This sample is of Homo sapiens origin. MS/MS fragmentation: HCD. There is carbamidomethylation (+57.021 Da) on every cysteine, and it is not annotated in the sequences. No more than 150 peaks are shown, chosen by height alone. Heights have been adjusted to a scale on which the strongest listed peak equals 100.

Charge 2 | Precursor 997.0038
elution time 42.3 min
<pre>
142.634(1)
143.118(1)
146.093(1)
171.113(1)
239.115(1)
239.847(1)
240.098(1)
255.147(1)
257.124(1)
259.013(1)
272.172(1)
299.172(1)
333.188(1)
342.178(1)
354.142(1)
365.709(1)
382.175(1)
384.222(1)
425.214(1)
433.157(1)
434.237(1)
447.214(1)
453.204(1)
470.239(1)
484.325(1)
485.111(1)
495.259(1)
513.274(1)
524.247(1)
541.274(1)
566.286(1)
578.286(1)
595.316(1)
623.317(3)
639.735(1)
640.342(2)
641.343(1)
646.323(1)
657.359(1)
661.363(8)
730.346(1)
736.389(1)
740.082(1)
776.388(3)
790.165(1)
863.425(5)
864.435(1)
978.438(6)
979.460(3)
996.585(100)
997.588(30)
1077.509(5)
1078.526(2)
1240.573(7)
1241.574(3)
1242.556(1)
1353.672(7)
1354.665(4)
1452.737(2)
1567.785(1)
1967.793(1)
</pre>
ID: GLQQNVLYVDSN[Deamidated]GGLTASR
How sure: 0.99
Competing matches: none
Molecular formula: C84H137N25O31
Monoisotopic mass: 1991.9912 Da
Mass error: +0.9 ppm
Cleavages seen: 12 of 18
Taxon: Homo sapiens
Order taken from the database: G1-L2, Q4-N5, G13-L15, A17-R19
Peaks accounted for: 143.12 a2, 171.11 b2, 257.12 int(QQ), 299.17 b3, 333.19 y3, 342.18 int(QNV), 434.24 y4, 470.24 int(QQNV), 524.25 b5-NH3, 541.27 b5, 623.32 b6-NH3, 640.34 b6, 641.34 b6 13C, 661.36 y7, 736.39 b7-NH3, 776.39 y8, 863.43 y9, 864.44 y9 13C, 978.44 y10, 1077.51 y11, 1240.57 y12, 1241.57 y12 13C, 1353.67 y13, 1354.67 y13 13C, 1452.74 y14